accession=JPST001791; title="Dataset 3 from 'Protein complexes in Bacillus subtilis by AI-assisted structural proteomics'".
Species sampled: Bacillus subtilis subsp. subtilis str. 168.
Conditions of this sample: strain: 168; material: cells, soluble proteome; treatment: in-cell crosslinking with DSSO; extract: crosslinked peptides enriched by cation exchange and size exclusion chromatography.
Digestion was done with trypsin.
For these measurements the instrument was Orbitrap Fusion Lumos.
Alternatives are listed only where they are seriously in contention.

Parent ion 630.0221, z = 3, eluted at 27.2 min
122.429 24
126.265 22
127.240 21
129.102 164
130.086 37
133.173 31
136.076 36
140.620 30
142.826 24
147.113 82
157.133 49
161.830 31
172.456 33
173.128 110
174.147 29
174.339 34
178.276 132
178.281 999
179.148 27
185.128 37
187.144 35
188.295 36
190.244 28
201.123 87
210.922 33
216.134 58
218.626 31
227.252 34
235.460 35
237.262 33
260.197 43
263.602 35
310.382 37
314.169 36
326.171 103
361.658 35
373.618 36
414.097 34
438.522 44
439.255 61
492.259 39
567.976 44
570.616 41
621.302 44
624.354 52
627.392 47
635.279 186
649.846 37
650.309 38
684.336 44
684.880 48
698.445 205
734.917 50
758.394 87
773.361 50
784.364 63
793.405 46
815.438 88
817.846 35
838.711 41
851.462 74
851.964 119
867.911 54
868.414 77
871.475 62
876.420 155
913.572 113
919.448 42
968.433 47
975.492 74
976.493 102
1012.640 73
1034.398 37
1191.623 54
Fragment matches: {"147.113": "y1", "260.197": "y2", "187.144": "y3^2", "698.445": "y6", "913.572": "y8", "1012.640": "y9", "627.392": "y11^2", "635.279": "b5", "876.420": "b7", "975.492": "b8", "758.394": "b13^2", "871.475": "b15^2", "129.102": "y1-H2O", "130.086": "y1-NH3", "326.171": "int. PEV", "439.255": "int. PEVI", "136.076": "immonium Y"}
Likeliest peptide: REGYELQVSKPEVIIK 90%
Mods: none; Molecular formula: C85H142N22O26; Explained intensity: 30%; Bond coverage: 7 of 15; Measured neutral mass: 1887.044 Da; Order not fixed by the main ion series: R1-E5, L6-Q7, S9-K10, P11-V13